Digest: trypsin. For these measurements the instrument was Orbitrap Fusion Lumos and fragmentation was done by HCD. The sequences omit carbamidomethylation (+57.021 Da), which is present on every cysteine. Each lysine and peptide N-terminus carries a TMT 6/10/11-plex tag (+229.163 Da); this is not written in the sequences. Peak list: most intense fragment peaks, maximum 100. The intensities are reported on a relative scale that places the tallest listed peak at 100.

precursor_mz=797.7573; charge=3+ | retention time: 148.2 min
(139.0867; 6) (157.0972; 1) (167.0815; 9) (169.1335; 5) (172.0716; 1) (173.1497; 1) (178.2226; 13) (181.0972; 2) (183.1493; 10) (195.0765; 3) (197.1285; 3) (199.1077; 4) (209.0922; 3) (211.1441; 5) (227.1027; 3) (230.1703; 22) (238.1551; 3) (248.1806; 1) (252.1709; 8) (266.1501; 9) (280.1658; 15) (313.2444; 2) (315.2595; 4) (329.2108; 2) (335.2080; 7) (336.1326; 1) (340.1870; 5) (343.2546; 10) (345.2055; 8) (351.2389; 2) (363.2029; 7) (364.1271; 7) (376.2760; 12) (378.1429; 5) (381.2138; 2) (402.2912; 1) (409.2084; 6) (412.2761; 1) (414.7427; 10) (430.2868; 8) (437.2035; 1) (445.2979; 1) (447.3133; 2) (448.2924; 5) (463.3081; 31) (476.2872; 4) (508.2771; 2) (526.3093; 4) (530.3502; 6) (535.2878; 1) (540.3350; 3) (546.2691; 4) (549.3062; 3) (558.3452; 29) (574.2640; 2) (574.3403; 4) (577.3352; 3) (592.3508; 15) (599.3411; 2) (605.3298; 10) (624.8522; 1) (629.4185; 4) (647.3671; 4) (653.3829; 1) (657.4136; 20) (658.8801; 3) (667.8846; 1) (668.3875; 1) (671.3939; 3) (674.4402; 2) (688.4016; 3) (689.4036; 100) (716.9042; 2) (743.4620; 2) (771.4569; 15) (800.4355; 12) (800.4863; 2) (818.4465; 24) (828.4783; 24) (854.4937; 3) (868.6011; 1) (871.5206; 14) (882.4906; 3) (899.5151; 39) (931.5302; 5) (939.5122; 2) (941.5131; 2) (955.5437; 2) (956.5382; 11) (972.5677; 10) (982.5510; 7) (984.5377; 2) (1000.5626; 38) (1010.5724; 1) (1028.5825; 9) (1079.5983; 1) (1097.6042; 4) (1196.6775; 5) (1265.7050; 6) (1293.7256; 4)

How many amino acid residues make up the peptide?
Number of residues: 18.

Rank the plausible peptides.
LSQVNGATPVS(ph)PIEPESK - near certain, 99%

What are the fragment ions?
{"y1": 376.2760, "y2": 463.3081, "y3": 592.3508, "y4": 689.4036, "y4^2": 345.2055, "y5": 818.4465, "y6": 931.5302, "y7": 1028.5825, "b1": 343.2546, "b2": 430.2868, "b3": 558.3452, "b4": 657.4136, "b5": 771.4569, "b6": 828.4783, "b7": 899.5151, "b8": 1000.5626, "b10": 1196.6775, "y2-H2O": 445.2979, "y3-H2O": 574.3403, "y4-H2O": 671.3939, "y5-H2O": 800.4355, "y7-H2O": 1010.5724, "y8-H3PO4^2": 549.3062, "y10-H3PO4": 1293.7256, "y10-H3PO4^2": 647.3671, "b2-H2O": 412.2761, "b3-H2O": 540.3350, "b7-NH3": 882.4906, "b8-H2O": 982.5510, "b9-H2O": 1079.5983, "b11-H3PO4": 1265.7050, "a1": 315.2595, "a2": 402.2912, "a3": 530.3502, "a4": 629.4185, "a5": 743.4620, "a6": 800.4863, "a7": 871.5206, "a8": 972.5677, "internal PV-CO": 169.1335, "internal NG": 172.0716, "internal TP-H2O": 181.0972, "internal PI-CO": 183.1493, "internal PV": 197.1285, "internal TP": 199.1077, "internal EP-H2O": 209.0922, "internal PI": 211.1441, "internal EP": 227.1027, "internal PIE": 340.1870, "internal PVS(ph)": 364.1271, "internal S(ph)PI": 378.1429, "internal PVS(ph)PI": 574.2640, "whole tag": 230.1703}

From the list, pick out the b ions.
b1, b2, b3, b4, b5, b6, b7, b8 and b10.

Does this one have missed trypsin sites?
None.